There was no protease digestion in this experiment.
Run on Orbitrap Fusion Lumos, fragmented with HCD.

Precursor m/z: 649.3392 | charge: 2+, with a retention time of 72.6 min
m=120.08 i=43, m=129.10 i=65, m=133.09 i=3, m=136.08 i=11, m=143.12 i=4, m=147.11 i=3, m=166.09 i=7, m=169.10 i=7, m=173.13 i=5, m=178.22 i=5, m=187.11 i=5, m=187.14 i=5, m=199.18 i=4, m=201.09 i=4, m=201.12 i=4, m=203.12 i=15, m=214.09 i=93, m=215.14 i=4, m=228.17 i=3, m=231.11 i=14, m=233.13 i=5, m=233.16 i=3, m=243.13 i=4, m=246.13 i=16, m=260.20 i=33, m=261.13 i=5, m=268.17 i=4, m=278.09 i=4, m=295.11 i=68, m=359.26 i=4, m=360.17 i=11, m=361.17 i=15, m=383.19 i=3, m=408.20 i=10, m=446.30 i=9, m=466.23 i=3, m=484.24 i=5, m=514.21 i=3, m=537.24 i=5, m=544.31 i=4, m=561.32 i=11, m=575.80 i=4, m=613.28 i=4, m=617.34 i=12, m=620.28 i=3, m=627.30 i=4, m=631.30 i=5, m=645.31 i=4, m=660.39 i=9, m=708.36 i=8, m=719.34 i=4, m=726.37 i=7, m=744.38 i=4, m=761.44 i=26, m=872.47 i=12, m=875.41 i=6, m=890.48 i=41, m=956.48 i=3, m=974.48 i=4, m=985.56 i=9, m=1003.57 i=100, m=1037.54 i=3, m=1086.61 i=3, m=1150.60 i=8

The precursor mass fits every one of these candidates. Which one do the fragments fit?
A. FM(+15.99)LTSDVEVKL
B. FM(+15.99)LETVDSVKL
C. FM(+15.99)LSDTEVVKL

Option B. b and y ions matched to peaks: 8 for A, 13 for B and 8 for C.

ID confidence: secure, 99%
Ions assigned: y9 1003.57, b2 295.11, imm. F 120.08, y8 890.48, y2 260.20, y7 761.44, b2-CH4SO 231.11, precursor-CH4SO^2 617.34, y8-H2O 872.47, y5 561.32, b3 408.20, y4 446.30, y6 660.39, y9-H2O 985.56, y10 1150.60, int SV-H2O 169.10, b8-CH4SO 875.41, int M(+15.99)L-CO 233.13, int M(+15.99)L 261.13, b4 537.24, int TV-CO 173.13, int SV 187.11, int TV 201.12, y10^2 575.80, b9-CH4SO 974.48, b6-H2O 719.34, int LE 243.13, y3 359.26, int LE-CO 215.14, y10-CH4SO 1086.61, b5-H2O 620.28, int VK 228.17